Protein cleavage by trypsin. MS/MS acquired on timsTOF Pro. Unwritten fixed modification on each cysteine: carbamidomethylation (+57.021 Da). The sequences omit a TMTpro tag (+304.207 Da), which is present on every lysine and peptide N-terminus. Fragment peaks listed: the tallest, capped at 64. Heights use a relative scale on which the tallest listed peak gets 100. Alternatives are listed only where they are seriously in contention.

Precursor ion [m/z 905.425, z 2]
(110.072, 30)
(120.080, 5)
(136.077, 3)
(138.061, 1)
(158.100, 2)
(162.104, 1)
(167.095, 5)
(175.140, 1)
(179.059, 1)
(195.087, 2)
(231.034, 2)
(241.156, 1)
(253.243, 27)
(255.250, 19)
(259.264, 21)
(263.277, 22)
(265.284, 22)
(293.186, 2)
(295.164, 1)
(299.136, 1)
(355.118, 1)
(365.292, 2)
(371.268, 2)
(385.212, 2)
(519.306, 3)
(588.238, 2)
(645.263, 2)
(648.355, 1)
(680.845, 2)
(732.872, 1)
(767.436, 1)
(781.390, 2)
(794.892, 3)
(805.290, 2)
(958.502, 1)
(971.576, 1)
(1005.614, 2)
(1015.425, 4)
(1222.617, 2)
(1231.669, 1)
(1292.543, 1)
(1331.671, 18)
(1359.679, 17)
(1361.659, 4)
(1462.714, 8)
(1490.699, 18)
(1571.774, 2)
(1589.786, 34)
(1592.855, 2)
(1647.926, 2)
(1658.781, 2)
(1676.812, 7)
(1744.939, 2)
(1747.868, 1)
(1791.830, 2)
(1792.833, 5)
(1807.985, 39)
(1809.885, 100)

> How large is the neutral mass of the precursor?
The calculation (m/z − 1.00728) × 2 returns 1808.835 Da.

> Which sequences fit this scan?
VDEFPLCGHMVSD, probability 99%

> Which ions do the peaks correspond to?
mz,ion
110.072,Imm-H
120.080,Imm-F
355.118,CGH internal
519.306,b2
588.238,y5
645.263,y6
648.355,b3
805.290,y7
1015.425,y9
1222.617,b8
1331.671,a9
1359.679,b9
1462.714,a10
1490.699,b10
1571.774,b11-H2O
1589.786,b11
1658.781,b12-H2O
1676.812,b12